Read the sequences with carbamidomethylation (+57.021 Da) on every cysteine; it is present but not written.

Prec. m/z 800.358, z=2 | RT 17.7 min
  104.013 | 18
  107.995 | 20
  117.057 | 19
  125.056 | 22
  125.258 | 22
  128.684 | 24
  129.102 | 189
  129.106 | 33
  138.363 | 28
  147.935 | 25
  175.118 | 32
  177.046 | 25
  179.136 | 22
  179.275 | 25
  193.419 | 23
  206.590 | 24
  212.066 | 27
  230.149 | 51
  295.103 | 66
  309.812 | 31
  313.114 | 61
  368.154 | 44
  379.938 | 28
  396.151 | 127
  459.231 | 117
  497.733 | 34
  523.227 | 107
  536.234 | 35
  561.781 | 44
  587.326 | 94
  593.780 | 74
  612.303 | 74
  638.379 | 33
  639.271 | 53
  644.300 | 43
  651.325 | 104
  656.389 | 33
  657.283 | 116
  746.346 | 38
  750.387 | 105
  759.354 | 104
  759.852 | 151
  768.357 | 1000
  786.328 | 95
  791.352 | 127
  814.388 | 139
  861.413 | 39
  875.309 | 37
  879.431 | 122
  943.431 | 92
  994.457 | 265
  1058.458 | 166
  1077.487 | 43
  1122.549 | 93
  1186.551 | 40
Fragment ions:
ion	m/z
y1 +R	175.118
y5	523.227
y6 +K	651.325
y7 +Y	814.388
y8 +E	943.431
y9 +D	1058.458
y10 +K	1186.551
y10^2	593.780
y11^2 +T	644.300
b3 +GN(-nh3)G	212.066
b4 +T	313.114
b7 +TKD	657.283
b8 +E	786.328
b10 +YK	1077.487
y5-CH4SO	459.231
y6-CH4SO	587.326
y7-CH4SO	750.387
y8-CH4SO	879.431
y9-CH4SO	994.457
y10-CH4SO	1122.549
y10-CH4SO^2	561.781
y11-CH4SO^2	612.303
b4-H2O	295.103
b5-H2O	396.151
b7-H2O	639.271
p-CH4SO^2	768.357
p-H2O^2	791.352
internal KDEY	536.234
Putative IDs:
* GN(-nh3)GTTKDEYKGSM(ox)GR (70%)
* another sequence or form (30%)

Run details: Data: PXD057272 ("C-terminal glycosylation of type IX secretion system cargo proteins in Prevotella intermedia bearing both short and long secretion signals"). Organism(s): Prevotella intermedia ATCC 25611 = DSM 20706. Sample details: strain: ATCC 25611; medium: brain-heart infusion and tryptic soy broth with hemin, vitamin K and cysteine; time: 24 h growth. The protease used was trypsin. These spectra were measured on Orbitrap Fusion Lumos.